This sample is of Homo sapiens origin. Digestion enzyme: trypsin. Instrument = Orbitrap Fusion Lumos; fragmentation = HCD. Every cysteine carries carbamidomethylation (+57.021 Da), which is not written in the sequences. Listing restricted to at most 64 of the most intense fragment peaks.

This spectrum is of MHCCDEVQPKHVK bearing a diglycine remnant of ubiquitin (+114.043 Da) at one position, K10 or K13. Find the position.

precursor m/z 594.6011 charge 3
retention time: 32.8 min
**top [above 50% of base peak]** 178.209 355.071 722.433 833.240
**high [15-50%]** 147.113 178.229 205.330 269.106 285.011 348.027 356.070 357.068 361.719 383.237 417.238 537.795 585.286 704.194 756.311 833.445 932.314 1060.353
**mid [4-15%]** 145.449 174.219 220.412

The ion evidence from y1 at 147.113 and y3 at 383.237 matches a modified K10 and not a modification on K13. MHCCDEVQPK(+114.04)HVK, modified at K10.

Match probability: 99%
Peak assignments: y5 = 722.433, b6 = 833.240, b7 = 932.314, b2 = 269.106, y5++ = 361.719, b5 = 704.194, b8 = 1060.353, y6-NH3++ = 417.238, y3 = 383.237, y1 = 147.113